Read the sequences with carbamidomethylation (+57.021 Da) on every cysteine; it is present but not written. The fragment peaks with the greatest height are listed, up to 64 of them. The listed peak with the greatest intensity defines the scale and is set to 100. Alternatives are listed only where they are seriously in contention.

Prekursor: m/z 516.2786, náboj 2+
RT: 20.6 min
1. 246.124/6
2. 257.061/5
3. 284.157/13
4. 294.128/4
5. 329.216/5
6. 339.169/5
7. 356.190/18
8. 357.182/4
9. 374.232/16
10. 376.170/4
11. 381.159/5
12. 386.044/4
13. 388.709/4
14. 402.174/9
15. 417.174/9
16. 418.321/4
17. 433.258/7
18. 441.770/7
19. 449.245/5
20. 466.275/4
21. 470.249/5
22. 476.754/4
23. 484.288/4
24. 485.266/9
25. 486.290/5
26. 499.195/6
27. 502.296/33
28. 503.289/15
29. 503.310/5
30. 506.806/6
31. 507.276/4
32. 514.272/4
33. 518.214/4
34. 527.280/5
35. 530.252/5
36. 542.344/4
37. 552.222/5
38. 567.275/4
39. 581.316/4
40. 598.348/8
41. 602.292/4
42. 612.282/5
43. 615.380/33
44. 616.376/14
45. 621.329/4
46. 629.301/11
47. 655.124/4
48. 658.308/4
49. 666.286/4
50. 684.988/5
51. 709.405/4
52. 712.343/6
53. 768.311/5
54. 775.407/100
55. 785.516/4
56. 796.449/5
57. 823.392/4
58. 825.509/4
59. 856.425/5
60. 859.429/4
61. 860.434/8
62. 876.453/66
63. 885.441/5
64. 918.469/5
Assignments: y3 +NLK at 374.232, y4 +Q at 502.296, y5 +L at 615.380, y6 +C at 775.407, y7 +T at 876.453, b3 +(+42.01)-LTC at 417.174, b4 +L at 530.252, b5 +Q at 658.308, b7 +NL at 885.441, y4-NH3 at 485.266, y5-NH3 at 598.348, y7-NH3 at 859.429, parent-H2O^2 at 507.276, internal-LQN at 356.190
Shortlist:
- (+42.01)-LTCLQNLK - 90%
Modified residues: acetylation on the N-terminus; Molecular formula: C44H78N12O14S; Monoisotopic mass: 1030.5481 Da; Mass error: -5.3 ppm; Share of listed intensity explained: 53%; Cleavages seen: 6 of 7; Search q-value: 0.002; Neutral mass: 1030.543 Da

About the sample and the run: Species: Homo sapiens. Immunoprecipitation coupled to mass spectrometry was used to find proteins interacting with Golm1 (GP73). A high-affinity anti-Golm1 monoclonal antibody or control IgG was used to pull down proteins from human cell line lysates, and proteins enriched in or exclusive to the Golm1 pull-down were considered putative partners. Conditions of this sample: strain: HIEC-6; treatment: control IgG pull-down; extract: immunoprecipitation. The peptides result from digestion with trypsin. Instrument for these spectra: Bruker Daltonics timsTOF series.